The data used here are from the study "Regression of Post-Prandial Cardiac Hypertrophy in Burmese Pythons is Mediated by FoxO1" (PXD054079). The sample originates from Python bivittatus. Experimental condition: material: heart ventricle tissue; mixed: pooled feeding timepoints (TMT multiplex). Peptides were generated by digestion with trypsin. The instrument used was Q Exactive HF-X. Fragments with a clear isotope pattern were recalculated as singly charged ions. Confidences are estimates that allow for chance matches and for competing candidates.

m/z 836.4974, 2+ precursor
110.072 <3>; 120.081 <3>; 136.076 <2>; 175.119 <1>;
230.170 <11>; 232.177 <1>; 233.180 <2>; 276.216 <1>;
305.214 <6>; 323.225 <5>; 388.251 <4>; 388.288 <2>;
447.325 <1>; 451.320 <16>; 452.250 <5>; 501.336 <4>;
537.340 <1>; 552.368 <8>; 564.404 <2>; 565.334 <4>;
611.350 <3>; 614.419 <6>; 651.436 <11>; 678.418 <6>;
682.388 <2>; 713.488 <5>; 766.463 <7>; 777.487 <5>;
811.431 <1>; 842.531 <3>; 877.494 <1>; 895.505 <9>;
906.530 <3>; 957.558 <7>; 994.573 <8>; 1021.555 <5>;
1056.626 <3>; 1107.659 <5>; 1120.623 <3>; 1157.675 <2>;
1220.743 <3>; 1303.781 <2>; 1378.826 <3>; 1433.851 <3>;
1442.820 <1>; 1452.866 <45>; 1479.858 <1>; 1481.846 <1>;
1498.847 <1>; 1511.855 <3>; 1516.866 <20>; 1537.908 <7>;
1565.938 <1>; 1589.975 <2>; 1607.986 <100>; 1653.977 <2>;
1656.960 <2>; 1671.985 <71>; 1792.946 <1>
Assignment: [+304.2071]-M[+15.9949]LLVEDVTK[+304.2071] - very high
Modified residues: a TMTpro tag on the N-terminus, oxidation on M1 and a TMTpro tag on K9
Monoisotopic mass: 1670.9774 Da
Bonds covered: 8 of 8
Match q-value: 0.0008
Protein match: Titin (TTN, A0A9F5I8Y1)
Organism: Python bivittatus
Precursor neutral mass: 1670.980 Da
Termini: one end was not made by the enzyme
Order not fixed by the main ion series: none
Fragment ions: 451.320 (y1) | 552.368 (y2) | 651.436 (y3) | 766.463 (y4) | 895.505 (y5) | 994.573 (y6) | 1107.659 (y7) | 1220.743 (y8) | 452.250 (b1) | 565.334 (b2) | 678.418 (b3) | 777.487 (b4) | 906.530 (b5) | 1021.555 (b6) | 1120.623 (b7) | 877.494 (y5-H2O) | 501.336 (b2-CH4SO) | 614.419 (b3-CH4SO) | 713.488 (b4-CH4SO) | 842.531 (b5-CH4SO) | 957.558 (b6-CH4SO) | 1056.626 (b7-CH4SO) | 1157.675 (b8-CH4SO) | 537.340 (a2) | 1671.985 (precursor) | 305.214 (tag ion)